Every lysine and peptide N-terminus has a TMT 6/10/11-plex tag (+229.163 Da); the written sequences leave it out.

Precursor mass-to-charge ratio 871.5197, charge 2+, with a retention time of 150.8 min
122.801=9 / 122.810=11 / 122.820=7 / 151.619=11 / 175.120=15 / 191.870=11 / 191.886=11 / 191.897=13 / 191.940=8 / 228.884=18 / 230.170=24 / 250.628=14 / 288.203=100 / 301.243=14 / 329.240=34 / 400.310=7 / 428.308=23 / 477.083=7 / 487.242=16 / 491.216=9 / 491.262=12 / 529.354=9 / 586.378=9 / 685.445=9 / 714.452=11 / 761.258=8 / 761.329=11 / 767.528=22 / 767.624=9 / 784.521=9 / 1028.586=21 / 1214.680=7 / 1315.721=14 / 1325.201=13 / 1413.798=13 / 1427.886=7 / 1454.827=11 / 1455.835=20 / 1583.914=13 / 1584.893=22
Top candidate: VVTGVVEDVLVDIR
Reliability: almost certain, 99%
Modifications: only the fixed ones | Chemical formula: C75[13C]4H137N18[15N]O24 | Precursor error: +3.4 ppm | Intensity explained: 54% | Bond coverage: 9 of 13 | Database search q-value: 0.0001 | Precursor neutral mass: 1741.025 Da | Residues whose order the peaks leave open: E7-D8, V9-D12
What each peak is:
122.801=9 n/a / 122.810=11 n/a / 122.820=7 n/a / 151.619=11 n/a / 175.120=15 y1+ / 191.870=11 n/a / 191.886=11 n/a / 191.897=13 n/a / 191.940=8 n/a / 228.884=18 n/a / 230.170=24 whole tag / 250.628=14 n/a / 288.203=100 y2+ / 301.243=14 a1+ / 329.240=34 b1+ / 400.310=7 a2+ / 428.308=23 b2+ / 477.083=7 n/a / 487.242=16 n/a / 491.216=9 n/a / 491.262=12 n/a / 529.354=9 b3+ / 586.378=9 b4+ / 685.445=9 b5+ / 714.452=11 y6+ / 761.258=8 n/a / 761.329=11 n/a / 767.528=22 n/a / 767.624=9 n/a / 784.521=9 b6+ / 1028.586=21 b8+ / 1214.680=7 n/a / 1315.721=14 n/a / 1325.201=13 n/a / 1413.798=13 y13+ / 1427.886=7 n/a / 1454.827=11 b12+ / 1455.835=20 b12+ M+1 / 1583.914=13 n/a / 1584.893=22 n/a

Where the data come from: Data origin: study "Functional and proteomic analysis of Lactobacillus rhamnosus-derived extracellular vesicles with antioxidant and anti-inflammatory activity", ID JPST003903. organism=Lacticaseibacillus rhamnosus. The peptides come from proteins digested with trypsin. Fragmentation: HCD.